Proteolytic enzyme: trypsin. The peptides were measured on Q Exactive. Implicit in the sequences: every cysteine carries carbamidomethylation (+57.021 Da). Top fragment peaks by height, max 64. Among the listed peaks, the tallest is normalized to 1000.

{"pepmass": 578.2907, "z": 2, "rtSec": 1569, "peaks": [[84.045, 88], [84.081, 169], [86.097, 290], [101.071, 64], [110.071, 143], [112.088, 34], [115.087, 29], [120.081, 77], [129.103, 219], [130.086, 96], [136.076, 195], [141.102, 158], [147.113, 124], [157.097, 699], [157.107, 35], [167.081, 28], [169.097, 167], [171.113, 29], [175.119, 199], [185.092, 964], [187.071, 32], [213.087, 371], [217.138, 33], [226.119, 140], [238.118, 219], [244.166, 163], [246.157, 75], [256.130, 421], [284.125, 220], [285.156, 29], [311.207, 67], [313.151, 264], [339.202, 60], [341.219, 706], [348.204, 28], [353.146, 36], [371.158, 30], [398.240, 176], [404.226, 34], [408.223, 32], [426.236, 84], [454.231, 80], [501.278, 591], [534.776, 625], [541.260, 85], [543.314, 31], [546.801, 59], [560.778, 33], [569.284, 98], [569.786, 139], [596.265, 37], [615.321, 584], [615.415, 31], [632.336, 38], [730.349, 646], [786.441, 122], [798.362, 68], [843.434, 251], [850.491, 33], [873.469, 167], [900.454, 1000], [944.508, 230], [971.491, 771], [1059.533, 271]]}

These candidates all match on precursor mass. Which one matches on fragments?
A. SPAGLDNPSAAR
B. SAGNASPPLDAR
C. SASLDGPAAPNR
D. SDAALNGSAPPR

SPAGLDNPSAAR (A).

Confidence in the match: confident
Matched peaks:
175.12: y1
246.16: y2
404.23: y4
501.28: y5
615.32: y6
730.35: y7
843.43: y8
900.45: y9
971.49: y10
534.78: y11^2
185.09: b2
256.13: b3
313.15: b4
426.24: b5
541.26: b6
157.11: y1-H2O
167.08: b2-H2O
238.12: b3-H2O
408.22: b5-H2O
157.10: a2
285.16: a4
398.24: a5
569.28: precursor-H2O^2
141.10: PA-CO internal
169.10: PA internal
171.11: GL internal
226.12: PAG internal
339.20: PAGL internal
454.23: PAGLD internal
86.10: immonium L/I
112.09: immonium R-NH3